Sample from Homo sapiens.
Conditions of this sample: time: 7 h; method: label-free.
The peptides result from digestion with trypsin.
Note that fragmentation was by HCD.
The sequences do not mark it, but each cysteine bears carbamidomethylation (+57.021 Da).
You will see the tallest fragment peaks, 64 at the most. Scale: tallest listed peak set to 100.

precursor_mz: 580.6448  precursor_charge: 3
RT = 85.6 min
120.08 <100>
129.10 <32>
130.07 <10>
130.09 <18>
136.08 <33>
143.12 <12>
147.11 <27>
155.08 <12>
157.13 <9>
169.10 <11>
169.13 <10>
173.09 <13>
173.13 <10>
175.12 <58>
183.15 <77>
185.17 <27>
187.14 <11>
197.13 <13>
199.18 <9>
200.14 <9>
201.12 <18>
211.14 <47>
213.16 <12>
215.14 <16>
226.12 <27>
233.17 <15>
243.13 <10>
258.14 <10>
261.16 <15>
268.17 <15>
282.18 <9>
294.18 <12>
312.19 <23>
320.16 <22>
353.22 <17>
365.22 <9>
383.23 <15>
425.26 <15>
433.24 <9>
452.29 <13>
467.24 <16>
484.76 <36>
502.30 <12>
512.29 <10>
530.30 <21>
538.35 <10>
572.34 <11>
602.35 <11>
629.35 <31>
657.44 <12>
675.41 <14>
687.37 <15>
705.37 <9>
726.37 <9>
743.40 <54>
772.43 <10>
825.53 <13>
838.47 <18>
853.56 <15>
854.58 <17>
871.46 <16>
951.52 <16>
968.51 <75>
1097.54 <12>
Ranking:
1. PLTAFLEPQNGFLHR (prob. 0.99)
Modifications: none
Molecular formula: C81H122N22O21
Error: -1.7 ppm
Intensity explained: 61%
Protein: Ras-responsive element-binding protein 1 (RREB1, Q92766)
Organism: Homo sapiens
Stretches of unproven order: P1-L2, T3-A4, G11-F12, L13-H14
What each peak is:
120.08 <100> [imm F]
129.10 <32> [unassigned]
130.07 <10> [unassigned]
130.09 <18> [unassigned]
136.08 <33> [unassigned]
143.12 <12> [unassigned]
147.11 <27> [unassigned]
155.08 <12> [int. TA-H2O]
157.13 <9> [unassigned]
169.10 <11> [unassigned]
169.13 <10> [unassigned]
173.09 <13> [int. TA]
173.13 <10> [unassigned]
175.12 <58> [y1]
183.15 <77> [a2]
185.17 <27> [unassigned]
187.14 <11> [int. LT-CO]
197.13 <13> [int. LT-H2O]
199.18 <9> [unassigned]
200.14 <9> [unassigned]
201.12 <18> [unassigned]
211.14 <47> [b2]
213.16 <12> [unassigned]
215.14 <16> [int. LT]
226.12 <27> [int. PQ]
233.17 <15> [int. FL-CO]
243.13 <10> [int. LE]
258.14 <10> [unassigned]
261.16 <15> [int. FL]
268.17 <15> [unassigned]
282.18 <9> [unassigned]
294.18 <12> [b3-H2O]
312.19 <23> [unassigned]
320.16 <22> [int. TAF]
353.22 <17> [unassigned]
365.22 <9> [b4-H2O]
383.23 <15> [b4]
425.26 <15> [y3]
433.24 <9> [int. LTAF]
452.29 <13> [unassigned]
467.24 <16> [unassigned]
484.76 <36> [y8++]
502.30 <12> [a5]
512.29 <10> [b5-H2O]
530.30 <21> [b5]
538.35 <10> [unassigned]
572.34 <11> [unassigned]
602.35 <11> [unassigned]
629.35 <31> [y5]
657.44 <12> [unassigned]
675.41 <14> [unassigned]
687.37 <15> [unassigned]
705.37 <9> [unassigned]
726.37 <9> [y6-NH3]
743.40 <54> [y6]
772.43 <10> [b7]
825.53 <13> [unassigned]
838.47 <18> [unassigned]
853.56 <15> [unassigned]
854.58 <17> [unassigned]
871.46 <16> [y7]
951.52 <16> [unassigned]
968.51 <75> [y8]
1097.54 <12> [y9]